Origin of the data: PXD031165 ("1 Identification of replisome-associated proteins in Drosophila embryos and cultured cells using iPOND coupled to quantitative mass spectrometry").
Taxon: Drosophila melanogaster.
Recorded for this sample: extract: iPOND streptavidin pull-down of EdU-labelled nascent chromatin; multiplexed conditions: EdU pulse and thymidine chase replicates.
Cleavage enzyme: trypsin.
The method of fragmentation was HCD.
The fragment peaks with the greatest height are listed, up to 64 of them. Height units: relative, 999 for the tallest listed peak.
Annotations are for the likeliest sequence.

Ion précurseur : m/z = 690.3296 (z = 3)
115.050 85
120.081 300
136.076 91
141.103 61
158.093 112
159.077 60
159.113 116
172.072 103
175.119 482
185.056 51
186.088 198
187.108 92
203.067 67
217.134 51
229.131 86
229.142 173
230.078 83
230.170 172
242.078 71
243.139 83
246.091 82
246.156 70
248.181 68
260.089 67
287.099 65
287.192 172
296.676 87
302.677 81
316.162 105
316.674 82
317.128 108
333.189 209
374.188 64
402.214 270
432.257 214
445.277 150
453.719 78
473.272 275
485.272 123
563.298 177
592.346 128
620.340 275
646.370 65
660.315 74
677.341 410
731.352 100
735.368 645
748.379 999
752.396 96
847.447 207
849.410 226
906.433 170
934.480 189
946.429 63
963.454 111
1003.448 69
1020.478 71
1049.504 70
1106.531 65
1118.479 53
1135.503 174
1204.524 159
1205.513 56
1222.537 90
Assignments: 175.119 [y(1)]; 246.156 [y(2)]; 333.189 [y(3)]; 432.257 [y(4)]; 563.298 [y(5)]; 677.341 [y(6)]; 748.379 [y(7)]; 847.447 [y(8)]; 934.480 [y(9)]; 1049.504 [y(10)]; 1106.531 [y(11)]; 287.192 [b(1)]; 473.272 [b(2)]; 620.340 [b(3)]; 735.368 [b(4)]; 849.410 [b(5)]; 906.433 [b(6)]; 963.454 [b(7)]; 1020.478 [b(8)]; 1135.503 [b(9)]; 1222.537 [b(10)]; 158.093 [y(1)-NH3]; 229.131 [y(2)-NH3]; 316.162 [y(3)-NH3]; 660.315 [y(6)-NH3]; 731.352 [y(7)-NH3]; 946.429 [b(7)-NH3]; 1003.448 [b(8)-NH3]; 1118.479 [b(9)-NH3]; 1204.524 [b(10)-H2O]; 1205.513 [b(10)-NH3]; 445.277 [a(2)]; 592.346 [a(3)]; 115.050 [int. GG]; 159.077 [int. SA]; 159.113 [int. SV-CO]; 172.072 [int. NG]; 185.056 [int. DS-H2O]; 186.088 [int. AN]; 187.108 [int. SV]; 203.067 [int. DS]; 230.078 [int. DN]; 242.078 [int. GDS-H2O]; 246.091 [int. NM]; 260.089 [int. GDS]; 287.099 [int. DNG]; 317.128 [int. ANM]; 120.081 [immonium F]; 230.170 [intact tag]
Best match: (tmt)-GWFDNGGGDSVANMVSAR
Probability correct: 99%
Modified residues: a TMT 6/10/11-plex tag on the N-terminus
Formula: C85[13C]4H134N25[15N]O29S
Monoisotopic mass: 2067.9635 Da
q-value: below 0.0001
Taxon: Drosophila melanogaster
Measured neutral mass: 2067.967 Da
Residues the ladder does not order: none